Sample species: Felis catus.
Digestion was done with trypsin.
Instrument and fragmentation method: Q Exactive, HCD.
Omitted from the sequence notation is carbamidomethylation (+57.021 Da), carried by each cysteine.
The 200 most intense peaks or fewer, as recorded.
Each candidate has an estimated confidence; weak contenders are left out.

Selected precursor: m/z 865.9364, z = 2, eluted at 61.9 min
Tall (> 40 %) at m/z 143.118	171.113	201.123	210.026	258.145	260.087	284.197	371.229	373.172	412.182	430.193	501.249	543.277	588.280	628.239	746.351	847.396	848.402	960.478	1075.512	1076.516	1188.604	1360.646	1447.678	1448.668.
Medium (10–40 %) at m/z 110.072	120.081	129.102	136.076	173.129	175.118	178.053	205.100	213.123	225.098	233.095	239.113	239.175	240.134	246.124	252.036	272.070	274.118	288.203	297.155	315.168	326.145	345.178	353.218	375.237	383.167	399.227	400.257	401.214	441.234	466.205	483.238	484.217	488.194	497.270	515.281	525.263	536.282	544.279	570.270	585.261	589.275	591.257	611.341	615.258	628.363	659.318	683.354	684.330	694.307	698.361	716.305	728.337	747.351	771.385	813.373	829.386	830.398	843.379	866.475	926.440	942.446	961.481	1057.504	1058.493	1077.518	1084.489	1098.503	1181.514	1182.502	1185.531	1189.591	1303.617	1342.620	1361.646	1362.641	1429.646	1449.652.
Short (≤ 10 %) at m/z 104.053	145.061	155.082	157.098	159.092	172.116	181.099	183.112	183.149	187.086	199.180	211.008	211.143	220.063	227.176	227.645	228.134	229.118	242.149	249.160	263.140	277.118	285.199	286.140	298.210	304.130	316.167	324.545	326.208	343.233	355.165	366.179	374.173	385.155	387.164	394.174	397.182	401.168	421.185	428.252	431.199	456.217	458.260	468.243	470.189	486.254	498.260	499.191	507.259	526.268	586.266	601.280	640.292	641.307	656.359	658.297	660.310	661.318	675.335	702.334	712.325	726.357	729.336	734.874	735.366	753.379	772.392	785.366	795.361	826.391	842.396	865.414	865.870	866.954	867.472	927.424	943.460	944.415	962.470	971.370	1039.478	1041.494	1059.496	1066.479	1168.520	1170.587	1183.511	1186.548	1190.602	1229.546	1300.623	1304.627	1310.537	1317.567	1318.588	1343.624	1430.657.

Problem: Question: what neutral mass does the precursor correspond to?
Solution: The expression (m/z − 1.00728) × 2 evaluates to 1729.858 Da.

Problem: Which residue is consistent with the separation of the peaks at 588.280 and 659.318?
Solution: The gap comes to 71.038. The residue that fits is alanine (A), residue mass 71.037.

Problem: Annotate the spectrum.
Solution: Imm-M at 104.05 | Imm-H at 110.07 | a2 at 143.12 | internal SG at 145.06 | b2 at 171.11 | b2 M+1 at 172.12 | internal IS-CO at 173.13 | internal IS-H2O at 183.11 | internal IS at 201.12 | internal TM-CO at 205.10 | internal SH at 225.10 | internal DI at 229.12 | internal TM at 233.10 | internal HT at 239.11 | internal GIS-H2O at 240.13 | internal GIS at 258.15 | internal SGD at 260.09 | y2 at 263.14 | b3 at 284.20 | b3 M+1 at 285.20 | internal GDI at 286.14 | internal GISG at 315.17 | internal SHT at 326.15 | a4 at 343.23 | b4-H2O at 353.22 | b4 at 371.23 | internal ISGD at 373.17 | internal ISGD M+1 at 374.17 | internal SASH at 383.17 | internal ASHT at 397.18 | a5 at 400.26 | internal GDID at 401.17 | b5 at 428.25 | y4-H2O at 483.24 | y4 at 501.25 | a6 at 515.28 | b6-H2O at 525.26 | b6-H2O M+1 at 526.27 | b6 at 543.28 | b6 M+1 at 544.28 | y5-H2O at 570.27 | y5 at 588.28 | a7 at 628.36 | y6-H2O at 641.31 | b7 at 656.36 | y6 at 659.32 | b14-H2O++ at 675.34 | y7-H2O at 728.34 | y7-H2O M+1 at 729.34 | b15++ at 734.87 | y7 at 746.35 | y7 M+1 at 747.35 | b8-H2O at 753.38 | b8 at 771.39 | b8 M+1 at 772.39 | y8-H2O at 829.39 | y8 at 847.40 | y8 M+1 at 848.40 | y9 at 960.48 | y9 M+1 at 961.48 | y10-H2O at 1057.50 | y10 at 1075.51 | y10 M+1 at 1076.52 | y10 M+2 at 1077.52 | y11-H2O at 1170.59 | y11 at 1188.60 | y12 at 1303.62 | y12 M+1 at 1304.63 | y13-H2O at 1342.62 | y13-H2O M+1 at 1343.62 | y13 at 1360.65 | y13 M+1 at 1361.65 | y13 M+2 at 1362.64 | y14-H2O at 1429.65 | y14-H2O M+1 at 1430.66 | y14 at 1447.68

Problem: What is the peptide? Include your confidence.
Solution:
- LGISGDIDLTSASHTMI, firm

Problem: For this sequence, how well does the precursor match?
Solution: The deviation from the calculated m/z of 865.9351 is +1.5 ppm.

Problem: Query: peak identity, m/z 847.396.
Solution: It is y8 at m/z 847.396: the last 8 residues (TSASHTMI), charge 1+.

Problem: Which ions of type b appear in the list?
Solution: b2, b3, b4, b5, b6, b7, b8 and b15.